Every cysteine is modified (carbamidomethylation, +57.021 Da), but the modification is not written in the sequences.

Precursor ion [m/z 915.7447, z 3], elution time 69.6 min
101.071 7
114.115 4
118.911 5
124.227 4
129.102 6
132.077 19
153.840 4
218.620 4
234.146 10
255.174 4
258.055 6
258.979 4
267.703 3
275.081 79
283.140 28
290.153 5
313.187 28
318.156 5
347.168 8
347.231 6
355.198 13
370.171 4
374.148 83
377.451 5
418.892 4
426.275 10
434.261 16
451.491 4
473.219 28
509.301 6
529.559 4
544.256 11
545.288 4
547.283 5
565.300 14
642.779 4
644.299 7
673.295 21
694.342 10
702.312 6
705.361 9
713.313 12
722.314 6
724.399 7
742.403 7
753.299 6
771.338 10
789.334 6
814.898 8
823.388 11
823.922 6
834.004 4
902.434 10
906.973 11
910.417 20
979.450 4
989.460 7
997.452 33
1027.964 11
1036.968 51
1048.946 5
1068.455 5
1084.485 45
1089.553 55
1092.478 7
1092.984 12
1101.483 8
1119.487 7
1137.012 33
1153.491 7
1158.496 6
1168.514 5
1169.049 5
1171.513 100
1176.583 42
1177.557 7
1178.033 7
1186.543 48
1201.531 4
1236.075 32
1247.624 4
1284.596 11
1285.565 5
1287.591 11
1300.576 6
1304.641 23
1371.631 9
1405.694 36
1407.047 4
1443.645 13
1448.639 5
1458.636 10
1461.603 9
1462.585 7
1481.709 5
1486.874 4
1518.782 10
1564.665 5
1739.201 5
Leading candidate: NCVVAEPEKMESSISSSSEEMSLSK
Confidence in the match: 99%
Formula: C110H185N29O46S3
Error: -2.5 ppm
Bond coverage: 17 of 24
Protein: Alpha-S1-casein (CSN1S1, P47710)
Protein positions: 74-98
Protein's organism: Homo sapiens
Order not shown by the fragments: N1-C2, P7-S12, S24-K25
Explained peaks:
129.102: y1-H2O
234.146: y2
258.055: b2-NH3
275.081: b2
347.231: y3
355.198: internal PEK
374.148: b3
434.261: y4
473.219: b4
544.256: b5
547.283: y5-H2O
565.300: y5
673.295: b6
694.342: y6
702.312: internal PEKMES
722.314: b13-H2O++
823.388: y7
910.417: y8
979.450: y9-H2O
997.452: y9
1027.964: y19-H2O++
1036.968: y19++
1084.485: y10
1092.478: y20-H2O++
1092.984: y20-NH3++
1101.483: y20++
1137.012: y21++
1153.491: y11-H2O
1171.513: y11
1178.033: y22-NH3++
1186.543: y22++
1236.075: y23++
1284.596: y12
1371.631: y13

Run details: Species: Homo sapiens. Fragmentation method: HCD.